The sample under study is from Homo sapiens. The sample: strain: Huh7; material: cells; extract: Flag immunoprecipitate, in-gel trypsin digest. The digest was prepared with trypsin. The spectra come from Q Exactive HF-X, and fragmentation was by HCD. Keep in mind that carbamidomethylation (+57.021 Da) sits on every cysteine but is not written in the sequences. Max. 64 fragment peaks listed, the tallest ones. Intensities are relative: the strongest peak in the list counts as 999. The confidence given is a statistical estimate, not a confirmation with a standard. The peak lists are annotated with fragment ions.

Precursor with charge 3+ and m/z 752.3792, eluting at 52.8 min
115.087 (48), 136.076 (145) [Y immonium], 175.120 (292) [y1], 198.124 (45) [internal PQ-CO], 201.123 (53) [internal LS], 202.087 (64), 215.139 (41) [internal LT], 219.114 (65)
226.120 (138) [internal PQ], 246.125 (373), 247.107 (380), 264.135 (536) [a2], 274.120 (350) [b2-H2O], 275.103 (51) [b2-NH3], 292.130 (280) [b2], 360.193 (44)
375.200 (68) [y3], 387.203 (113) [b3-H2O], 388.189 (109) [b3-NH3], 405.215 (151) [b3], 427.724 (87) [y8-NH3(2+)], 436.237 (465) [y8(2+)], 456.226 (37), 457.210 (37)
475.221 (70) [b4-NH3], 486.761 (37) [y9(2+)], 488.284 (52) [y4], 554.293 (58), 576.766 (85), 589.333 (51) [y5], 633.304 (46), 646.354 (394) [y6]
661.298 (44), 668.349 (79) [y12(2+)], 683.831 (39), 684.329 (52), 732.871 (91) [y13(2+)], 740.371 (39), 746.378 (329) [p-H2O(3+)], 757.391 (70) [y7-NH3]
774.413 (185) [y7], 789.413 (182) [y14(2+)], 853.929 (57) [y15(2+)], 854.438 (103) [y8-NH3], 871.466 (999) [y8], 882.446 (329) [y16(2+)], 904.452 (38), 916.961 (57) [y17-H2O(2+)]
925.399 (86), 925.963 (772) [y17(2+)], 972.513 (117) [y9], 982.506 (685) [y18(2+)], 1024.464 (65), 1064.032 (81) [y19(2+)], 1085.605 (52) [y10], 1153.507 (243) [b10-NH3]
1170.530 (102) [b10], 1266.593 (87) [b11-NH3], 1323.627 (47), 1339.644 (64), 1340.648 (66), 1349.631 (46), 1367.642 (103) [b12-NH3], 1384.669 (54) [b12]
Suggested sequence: QYLSGELEVELTPQGTLAER + a sodium ion in place of a proton (+21.982 Da) (site open) 0.90
Precursor neutral mass: 2254.116 Da